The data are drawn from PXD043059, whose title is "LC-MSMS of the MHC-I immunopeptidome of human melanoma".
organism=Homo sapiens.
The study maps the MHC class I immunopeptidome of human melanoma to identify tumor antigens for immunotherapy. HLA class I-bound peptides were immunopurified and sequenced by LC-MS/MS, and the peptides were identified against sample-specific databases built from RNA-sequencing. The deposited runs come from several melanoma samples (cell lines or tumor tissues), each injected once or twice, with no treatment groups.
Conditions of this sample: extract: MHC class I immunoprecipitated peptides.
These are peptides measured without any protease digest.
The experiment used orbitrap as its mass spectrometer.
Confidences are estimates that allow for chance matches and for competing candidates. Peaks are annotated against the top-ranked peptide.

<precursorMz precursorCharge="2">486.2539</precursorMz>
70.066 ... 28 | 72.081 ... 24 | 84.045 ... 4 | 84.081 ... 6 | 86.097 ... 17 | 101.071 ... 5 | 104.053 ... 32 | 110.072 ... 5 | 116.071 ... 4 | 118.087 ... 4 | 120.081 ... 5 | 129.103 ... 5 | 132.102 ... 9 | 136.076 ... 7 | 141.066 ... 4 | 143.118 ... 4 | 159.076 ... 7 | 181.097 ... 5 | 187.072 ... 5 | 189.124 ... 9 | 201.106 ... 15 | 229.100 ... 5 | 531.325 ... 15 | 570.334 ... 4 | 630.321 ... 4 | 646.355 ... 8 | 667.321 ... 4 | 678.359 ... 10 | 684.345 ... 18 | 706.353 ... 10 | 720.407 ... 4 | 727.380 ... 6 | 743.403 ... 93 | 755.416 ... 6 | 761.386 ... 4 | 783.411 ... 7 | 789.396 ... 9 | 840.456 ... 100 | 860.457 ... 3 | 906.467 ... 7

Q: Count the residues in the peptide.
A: It has 9 residues.

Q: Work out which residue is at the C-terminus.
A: Leucine or isoleucine, written L/I.

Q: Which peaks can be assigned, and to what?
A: [(70.07, "imm P"), (86.10, "imm L/I"), (104.05, "imm M"), (132.10, "y1"), (201.11, "a2"), (229.10, "b2"), (531.33, "y5"), (646.36, "y6"), (743.40, "y7"), (840.46, "y8")]

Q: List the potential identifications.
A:
* MPPDTAARL | 0.99

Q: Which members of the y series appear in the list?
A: y1, y5, y6, y7 and y8.

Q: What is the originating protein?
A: Set1/Ash2 histone methyltransferase complex subunit ASH2 (ASH2L, Q9UBL3), residues 430 to 438.